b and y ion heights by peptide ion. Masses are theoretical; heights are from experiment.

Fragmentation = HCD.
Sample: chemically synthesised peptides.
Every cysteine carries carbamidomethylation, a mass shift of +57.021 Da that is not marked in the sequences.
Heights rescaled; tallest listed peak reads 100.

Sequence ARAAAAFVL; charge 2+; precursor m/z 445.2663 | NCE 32
132.102	16	y1
228.146	1	b2
231.170	16	y2
256.651	1	b6++
299.183	1	b3
330.185	1	b7++
370.220	1	b4
441.257	4	b5
512.294	44	b6
659.362	100	b7
758.431	14	b8

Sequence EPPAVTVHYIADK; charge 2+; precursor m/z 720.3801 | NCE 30
147.113	30	y1
227.103	25	b2
333.177	27	y3
607.332	66	y11++
609.324	23	y5
655.859	65	y12++
746.383	44	y6
845.452	24	y7
946.499	82	y8
1045.568	31	y9
1116.605	23	y10
1213.658	100	y11

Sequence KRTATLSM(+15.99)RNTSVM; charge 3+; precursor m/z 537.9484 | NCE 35
150.058	100	y1
249.127	16	y2
279.672	2	b5++
285.203	2	b2
336.214	7	b6++
379.730	2	b7++
386.251	1	b3
457.288	2	b4
531.298	3	b9++
558.336	3	b5
578.278	1	y10++
588.319	6	b10++
638.843	11	b11++
671.420	4	b6
682.359	42	b12++
707.350	1	y6
731.893	33	b13++
742.371	1	y13++
854.386	1	y7
941.418	2	y8

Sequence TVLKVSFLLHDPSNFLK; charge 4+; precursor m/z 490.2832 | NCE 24
147.113	6	y1
201.123	16	b2
261.158	4	y4++
353.200	4	y6++
418.580	3	b11+++
473.254	2	y12+++
479.243	7	y8++
535.785	5	y9++
548.975	8	y14+++
586.670	100	y15+++
592.327	10	y10++
619.693	17	y16+++
627.366	4	b11++
665.861	6	y11++
705.393	10	y6
709.377	5	y12++
758.912	25	y13++
820.420	3	y7
822.959	3	y14++

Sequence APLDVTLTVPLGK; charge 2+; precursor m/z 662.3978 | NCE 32
147.113	3	y1
169.097	27	b2
204.134	18	y2
282.181	7	b3
317.218	4	y3
414.271	100	y4
496.277	8	b5
513.340	9	y5
578.353	1	y11++
597.324	2	b6
614.387	14	y6
626.879	16	y12++
710.408	1	b7
727.471	12	y7
811.456	1	b8
828.519	32	y8
910.524	1	b9
927.587	11	y9
1007.577	1	b10
1042.614	23	y10
1155.698	11	y11
1252.751	1	y12

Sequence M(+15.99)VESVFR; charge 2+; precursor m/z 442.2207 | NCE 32
175.119	19	y1
247.111	12	b2
322.187	22	y2
376.154	7	b3
421.256	10	y3
508.288	54	y4
637.330	100	y5
736.399	22	y6

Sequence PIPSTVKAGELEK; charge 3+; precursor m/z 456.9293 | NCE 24
147.113	2	y1
211.144	12	b2
387.721	1	y7++
389.239	1	y3
487.779	2	y9++
531.295	4	y10++
575.304	2	y5
579.822	100	y11++
636.364	4	y12++
646.341	4	y6
774.436	3	y7
873.504	1	y8
974.552	2	y9
1061.584	1	y10

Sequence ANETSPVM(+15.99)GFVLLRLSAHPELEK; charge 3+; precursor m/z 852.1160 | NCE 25
186.087	22	b2
315.130	18	b3
416.178	13	b4
503.210	8	b5
615.335	6	y5
703.412	6	y12++
752.394	4	y6
854.991	14	y15++
928.509	9	y16++
1026.569	100	y18++
1070.085	61	y19++
1083.554	5	b20++
1120.609	36	y20++
1185.130	15	y21++

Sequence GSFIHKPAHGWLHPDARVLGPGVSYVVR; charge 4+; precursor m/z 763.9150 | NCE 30
175.119	22	y1
292.129	13	b3
438.751	3	y8++
516.772	4	b10++
542.272	21	b5
574.653	7	y16+++
609.812	13	b11++
623.351	5	y5
666.354	12	b12++
670.367	20	b6
686.907	100	y13++
693.381	6	y19+++
734.883	16	b13++
739.068	15	y20+++
783.410	3	b14++
792.946	97	y15++
795.098	46	y22+++
837.796	26	y23+++
838.457	28	b8
861.476	46	y16++
883.482	17	y24+++
918.018	22	y17++
933.515	8	y9
954.492	5	b17++
1011.058	12	y18++
1039.568	22	y19++
1108.098	5	y20++
1192.143	20	y22++
1218.617	6	b11
1331.701	6	b12